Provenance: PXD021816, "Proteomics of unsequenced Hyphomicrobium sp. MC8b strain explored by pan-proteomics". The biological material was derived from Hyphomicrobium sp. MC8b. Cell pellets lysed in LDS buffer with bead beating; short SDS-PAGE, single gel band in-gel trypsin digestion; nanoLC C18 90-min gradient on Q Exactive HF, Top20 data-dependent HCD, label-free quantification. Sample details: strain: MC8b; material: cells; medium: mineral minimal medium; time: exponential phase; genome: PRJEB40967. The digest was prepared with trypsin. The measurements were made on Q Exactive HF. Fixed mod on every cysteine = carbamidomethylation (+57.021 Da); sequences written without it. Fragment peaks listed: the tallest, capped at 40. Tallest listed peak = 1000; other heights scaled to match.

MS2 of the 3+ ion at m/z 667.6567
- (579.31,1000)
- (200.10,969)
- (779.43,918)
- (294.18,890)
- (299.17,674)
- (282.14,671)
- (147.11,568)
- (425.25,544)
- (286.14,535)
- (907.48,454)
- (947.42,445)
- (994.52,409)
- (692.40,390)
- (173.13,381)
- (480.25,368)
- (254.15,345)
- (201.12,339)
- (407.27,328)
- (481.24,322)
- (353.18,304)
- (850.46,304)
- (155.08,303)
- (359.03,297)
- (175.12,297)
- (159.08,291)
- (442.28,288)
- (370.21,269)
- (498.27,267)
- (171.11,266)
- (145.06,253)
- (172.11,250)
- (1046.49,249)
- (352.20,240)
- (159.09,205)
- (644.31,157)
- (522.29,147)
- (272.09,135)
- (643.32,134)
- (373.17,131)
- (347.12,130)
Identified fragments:
y5	579.31
b2	200.10
y7	779.43
y2	294.18
b3	299.17
b3-NH3	282.14
y1	147.11
int(LGD)	286.14
y9	907.48
y10	994.52
y6	692.40
int(SL-CO)	173.13
b5-H2O	480.25
int(SL)	201.12
y3	407.27
b5-NH3	481.24
b4-NH3	353.18
y8	850.46
int(AS)	159.08
b4	370.21
b5	498.27
int(AV)	171.11
int(GS)	145.06
a2	172.11
b4-H2O	352.20
b6-NH3	644.31
y4	522.29
b6-H2O	643.32
int(SLGD)	373.17
int(GSSD)	347.12
What it could be:
- QAVAQYGSSDSGASLGDIFK (99%)
Modified residues: none
Share of listed intensity explained: 80%
Backbone bonds with an ion: 14 of 19
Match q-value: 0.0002
Protein: 30S ribosomal protein S1 (rpsA, N0B8L6)